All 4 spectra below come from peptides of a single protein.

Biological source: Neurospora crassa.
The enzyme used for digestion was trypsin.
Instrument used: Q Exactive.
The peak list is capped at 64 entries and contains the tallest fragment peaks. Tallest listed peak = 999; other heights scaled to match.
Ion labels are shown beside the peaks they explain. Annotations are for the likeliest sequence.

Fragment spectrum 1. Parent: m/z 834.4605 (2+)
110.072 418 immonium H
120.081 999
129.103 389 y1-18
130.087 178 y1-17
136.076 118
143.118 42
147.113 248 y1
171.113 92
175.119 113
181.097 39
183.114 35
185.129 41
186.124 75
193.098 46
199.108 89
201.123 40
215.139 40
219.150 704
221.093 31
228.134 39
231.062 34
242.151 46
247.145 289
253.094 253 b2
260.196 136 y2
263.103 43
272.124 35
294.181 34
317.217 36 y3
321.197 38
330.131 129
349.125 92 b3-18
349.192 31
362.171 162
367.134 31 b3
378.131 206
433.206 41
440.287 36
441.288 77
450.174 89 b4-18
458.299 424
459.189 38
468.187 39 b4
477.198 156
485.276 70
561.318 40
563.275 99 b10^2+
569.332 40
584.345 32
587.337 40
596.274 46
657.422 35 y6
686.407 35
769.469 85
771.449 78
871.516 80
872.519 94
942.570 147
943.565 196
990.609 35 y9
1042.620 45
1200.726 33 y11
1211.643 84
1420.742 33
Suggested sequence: HDNTPLPVHNLIGLK
Estimated probability: 99%

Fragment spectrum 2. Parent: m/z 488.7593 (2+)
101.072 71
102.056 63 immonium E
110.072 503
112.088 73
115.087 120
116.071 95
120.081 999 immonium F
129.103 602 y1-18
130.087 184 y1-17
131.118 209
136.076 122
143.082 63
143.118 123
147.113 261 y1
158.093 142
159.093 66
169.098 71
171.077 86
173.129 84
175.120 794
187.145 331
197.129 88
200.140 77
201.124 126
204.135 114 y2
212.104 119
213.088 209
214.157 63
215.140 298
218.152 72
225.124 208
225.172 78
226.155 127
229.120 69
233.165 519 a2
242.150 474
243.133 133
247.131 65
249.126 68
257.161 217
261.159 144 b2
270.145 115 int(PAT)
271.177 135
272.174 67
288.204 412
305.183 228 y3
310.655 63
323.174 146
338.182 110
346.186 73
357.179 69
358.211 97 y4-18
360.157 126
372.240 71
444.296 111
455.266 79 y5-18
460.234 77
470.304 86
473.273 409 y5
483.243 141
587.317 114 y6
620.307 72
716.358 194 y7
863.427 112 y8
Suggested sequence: LFENPATGK
Estimated probability: 99%

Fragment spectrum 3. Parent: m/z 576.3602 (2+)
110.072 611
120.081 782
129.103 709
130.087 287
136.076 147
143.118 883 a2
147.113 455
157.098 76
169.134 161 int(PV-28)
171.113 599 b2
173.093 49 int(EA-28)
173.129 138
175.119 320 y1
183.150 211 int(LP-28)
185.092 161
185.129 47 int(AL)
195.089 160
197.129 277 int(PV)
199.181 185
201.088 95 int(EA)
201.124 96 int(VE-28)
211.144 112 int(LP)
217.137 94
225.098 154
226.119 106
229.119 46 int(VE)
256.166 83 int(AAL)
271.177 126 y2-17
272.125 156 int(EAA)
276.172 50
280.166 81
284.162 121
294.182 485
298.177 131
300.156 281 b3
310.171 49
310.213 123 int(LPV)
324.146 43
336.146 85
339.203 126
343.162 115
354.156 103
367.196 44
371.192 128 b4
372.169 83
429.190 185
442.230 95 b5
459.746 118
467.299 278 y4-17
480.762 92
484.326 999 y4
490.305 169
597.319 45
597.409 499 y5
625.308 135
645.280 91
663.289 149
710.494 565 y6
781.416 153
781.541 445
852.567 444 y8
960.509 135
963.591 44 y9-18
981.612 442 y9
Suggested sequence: AVEAALLPVIR
Estimated probability: 99%

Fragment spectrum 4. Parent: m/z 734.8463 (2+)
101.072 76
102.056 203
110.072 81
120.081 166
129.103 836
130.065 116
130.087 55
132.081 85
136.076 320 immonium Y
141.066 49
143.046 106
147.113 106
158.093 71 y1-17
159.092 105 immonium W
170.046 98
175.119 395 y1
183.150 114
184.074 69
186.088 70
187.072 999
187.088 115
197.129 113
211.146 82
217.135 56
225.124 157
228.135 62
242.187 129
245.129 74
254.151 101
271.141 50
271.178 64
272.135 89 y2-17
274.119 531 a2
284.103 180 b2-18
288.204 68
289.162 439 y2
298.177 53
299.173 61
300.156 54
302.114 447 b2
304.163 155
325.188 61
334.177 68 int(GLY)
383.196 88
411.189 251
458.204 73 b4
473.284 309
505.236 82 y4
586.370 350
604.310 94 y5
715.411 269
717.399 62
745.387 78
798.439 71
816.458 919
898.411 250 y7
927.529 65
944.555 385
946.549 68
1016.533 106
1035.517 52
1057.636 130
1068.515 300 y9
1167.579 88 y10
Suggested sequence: DWVGLYMVTDNR
Estimated probability: 99%

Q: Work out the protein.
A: Phosphatidylethanolamine N-methyltransferase (chol-1, Q7SAJ6).

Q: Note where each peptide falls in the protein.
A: LFENPATGK (154-162), HDNTPLPVHNLIGLK (369-383), DWVGLYMVTDNR (747-758), AVEAALLPVIR (865-875).

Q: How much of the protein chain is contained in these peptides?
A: Residues covered: 47; residues in the protein: 965; coverage: 5%.